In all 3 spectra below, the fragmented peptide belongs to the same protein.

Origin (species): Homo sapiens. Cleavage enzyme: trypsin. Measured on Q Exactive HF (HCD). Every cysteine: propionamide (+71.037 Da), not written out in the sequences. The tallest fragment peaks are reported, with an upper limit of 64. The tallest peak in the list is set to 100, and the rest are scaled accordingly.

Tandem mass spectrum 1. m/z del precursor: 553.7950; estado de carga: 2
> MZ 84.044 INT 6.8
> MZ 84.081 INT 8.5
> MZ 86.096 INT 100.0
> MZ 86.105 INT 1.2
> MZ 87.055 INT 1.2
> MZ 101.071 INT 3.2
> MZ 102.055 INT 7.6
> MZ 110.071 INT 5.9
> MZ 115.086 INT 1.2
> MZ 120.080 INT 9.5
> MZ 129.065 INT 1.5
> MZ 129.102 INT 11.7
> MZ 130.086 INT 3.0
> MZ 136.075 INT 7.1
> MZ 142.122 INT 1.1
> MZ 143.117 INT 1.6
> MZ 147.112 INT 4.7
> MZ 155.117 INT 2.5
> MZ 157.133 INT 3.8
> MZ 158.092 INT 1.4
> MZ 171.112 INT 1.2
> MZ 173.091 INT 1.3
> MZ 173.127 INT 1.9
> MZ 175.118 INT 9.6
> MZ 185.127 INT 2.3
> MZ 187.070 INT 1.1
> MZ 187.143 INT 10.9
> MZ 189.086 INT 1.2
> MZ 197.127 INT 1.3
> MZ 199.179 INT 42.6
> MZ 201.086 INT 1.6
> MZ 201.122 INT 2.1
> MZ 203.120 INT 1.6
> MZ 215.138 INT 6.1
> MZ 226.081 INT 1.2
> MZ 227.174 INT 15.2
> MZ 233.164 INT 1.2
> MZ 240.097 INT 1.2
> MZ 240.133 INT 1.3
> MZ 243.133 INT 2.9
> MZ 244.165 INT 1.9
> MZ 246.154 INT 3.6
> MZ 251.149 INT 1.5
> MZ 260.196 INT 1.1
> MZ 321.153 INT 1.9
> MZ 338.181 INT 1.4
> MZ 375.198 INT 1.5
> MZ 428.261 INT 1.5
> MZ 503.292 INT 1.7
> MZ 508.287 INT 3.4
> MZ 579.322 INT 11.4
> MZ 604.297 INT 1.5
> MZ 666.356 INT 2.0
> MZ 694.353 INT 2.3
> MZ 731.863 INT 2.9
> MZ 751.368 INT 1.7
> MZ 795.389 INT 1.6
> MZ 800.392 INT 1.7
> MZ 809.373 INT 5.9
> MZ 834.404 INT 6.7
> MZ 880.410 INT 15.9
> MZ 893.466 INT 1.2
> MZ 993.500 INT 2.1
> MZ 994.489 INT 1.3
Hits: {"LLAS(fo)DAGLYR": 0.90}
Matched peaks:
y1 175.12
y2 338.18
y4 508.29
y5 579.32
y6 694.35
y7 809.37
y8 880.41
y9 993.50
b2 227.17
y1-NH3 158.09
y2-NH3 321.15
a2 199.18
int(AG-CO) 101.07
int(AG) 129.07
int(GL-CO) 143.12
int(LA-CO) 157.13
int(GL) 171.11
int(LA) 185.13
int(AS(fo)) 187.07
immonium L/I 86.10
immonium Y 136.08

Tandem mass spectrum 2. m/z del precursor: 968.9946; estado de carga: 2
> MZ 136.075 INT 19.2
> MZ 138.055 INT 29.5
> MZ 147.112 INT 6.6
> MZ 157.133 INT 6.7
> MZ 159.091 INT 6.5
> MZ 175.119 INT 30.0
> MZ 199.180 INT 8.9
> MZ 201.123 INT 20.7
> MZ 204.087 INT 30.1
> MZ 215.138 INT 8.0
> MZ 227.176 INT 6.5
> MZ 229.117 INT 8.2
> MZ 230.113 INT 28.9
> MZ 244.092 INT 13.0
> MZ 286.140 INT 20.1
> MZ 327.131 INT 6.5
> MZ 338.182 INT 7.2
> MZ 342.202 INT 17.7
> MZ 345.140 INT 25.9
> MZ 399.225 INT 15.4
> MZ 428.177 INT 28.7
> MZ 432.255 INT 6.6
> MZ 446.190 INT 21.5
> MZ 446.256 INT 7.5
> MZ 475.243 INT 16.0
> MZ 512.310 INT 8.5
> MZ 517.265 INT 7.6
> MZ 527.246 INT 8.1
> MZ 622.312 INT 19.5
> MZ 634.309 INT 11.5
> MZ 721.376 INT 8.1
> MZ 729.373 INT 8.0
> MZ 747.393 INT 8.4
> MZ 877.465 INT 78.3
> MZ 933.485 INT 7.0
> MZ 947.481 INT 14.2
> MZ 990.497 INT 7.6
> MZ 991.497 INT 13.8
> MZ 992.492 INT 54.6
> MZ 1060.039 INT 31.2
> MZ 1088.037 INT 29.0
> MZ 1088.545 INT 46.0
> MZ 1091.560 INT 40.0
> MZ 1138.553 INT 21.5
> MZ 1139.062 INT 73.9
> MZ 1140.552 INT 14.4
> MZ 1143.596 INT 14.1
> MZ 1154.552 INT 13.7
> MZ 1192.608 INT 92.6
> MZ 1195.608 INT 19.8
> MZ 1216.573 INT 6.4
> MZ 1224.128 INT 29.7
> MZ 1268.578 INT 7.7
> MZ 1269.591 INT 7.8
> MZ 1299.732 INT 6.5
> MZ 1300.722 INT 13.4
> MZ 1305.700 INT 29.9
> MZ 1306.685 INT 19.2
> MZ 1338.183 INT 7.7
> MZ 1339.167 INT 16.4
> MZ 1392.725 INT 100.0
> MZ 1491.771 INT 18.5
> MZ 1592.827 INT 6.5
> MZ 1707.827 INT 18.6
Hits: {"TQDTVSLTVDGVVFHYR": 0.99}
Matched peaks:
y1 175.12
y2 338.18
y3 475.24
y4 622.31
y5 721.38
y7 877.47
y8 992.49
y9 1091.56
y10 1192.61
y11 1305.70
y12 1392.73
y14 1592.83
b2 230.11
b3 345.14
b4 446.19
b3-H2O 327.13
b4-H2O 428.18
b5-H2O 527.25
int(TV) 201.12
int(LT) 215.14
int(QD) 244.09
immonium Y 136.08

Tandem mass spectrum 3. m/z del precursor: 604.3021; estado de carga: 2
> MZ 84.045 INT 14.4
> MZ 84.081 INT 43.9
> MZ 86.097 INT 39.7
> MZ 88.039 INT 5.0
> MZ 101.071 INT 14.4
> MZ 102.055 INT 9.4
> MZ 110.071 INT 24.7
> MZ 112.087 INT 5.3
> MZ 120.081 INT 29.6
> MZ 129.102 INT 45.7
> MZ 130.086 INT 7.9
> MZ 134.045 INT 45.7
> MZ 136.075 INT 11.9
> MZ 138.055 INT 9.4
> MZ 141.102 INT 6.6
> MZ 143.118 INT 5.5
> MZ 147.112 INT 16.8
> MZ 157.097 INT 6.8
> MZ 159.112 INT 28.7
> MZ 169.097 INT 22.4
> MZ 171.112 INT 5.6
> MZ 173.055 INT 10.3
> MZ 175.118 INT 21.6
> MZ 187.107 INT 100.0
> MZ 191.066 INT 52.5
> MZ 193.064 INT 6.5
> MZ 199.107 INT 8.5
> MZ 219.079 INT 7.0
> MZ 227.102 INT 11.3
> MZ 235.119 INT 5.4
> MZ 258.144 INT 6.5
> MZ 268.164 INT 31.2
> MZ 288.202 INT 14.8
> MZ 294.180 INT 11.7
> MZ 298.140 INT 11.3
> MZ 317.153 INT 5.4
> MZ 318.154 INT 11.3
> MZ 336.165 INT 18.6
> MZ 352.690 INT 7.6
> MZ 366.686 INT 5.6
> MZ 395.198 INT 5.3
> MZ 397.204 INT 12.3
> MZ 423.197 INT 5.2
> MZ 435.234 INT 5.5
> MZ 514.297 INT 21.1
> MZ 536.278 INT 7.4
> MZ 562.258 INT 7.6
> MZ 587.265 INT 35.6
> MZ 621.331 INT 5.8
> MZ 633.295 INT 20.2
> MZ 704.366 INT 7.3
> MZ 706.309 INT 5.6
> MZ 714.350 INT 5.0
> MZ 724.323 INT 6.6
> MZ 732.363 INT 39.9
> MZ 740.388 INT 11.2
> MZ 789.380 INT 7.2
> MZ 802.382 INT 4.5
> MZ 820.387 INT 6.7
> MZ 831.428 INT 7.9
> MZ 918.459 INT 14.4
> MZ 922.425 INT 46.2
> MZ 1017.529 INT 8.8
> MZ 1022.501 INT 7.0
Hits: {"VSVPTHPEAVGD": 0.99}
Matched peaks:
y1 134.05
y2 191.07
y6 587.27
y7 724.32
y9 922.43
b2 187.11
b6 621.33
b9 918.46
b10 1017.53
y2-H2O 173.06
y7-H2O 706.31
b2-H2O 169.10
b3-H2O 268.16
a2 159.11
int(VG-CO) 129.10
int(AV-CO) 143.12
int(VG) 157.10
int(AV) 171.11
int(PT) 199.11
int(PE) 227.10
int(HP) 235.12
int(PEA) 298.14
int(PTH-H2O) 318.15
int(PTH) 336.17
int(PEAV) 397.20
int(VPTH) 435.23
int(PTHPE) 562.26
int(PTHPEA) 633.30
immonium E-H2O 84.05
immonium D 88.04
immonium E 102.06
immonium H 110.07

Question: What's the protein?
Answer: Versican core protein (VCAN, P13611).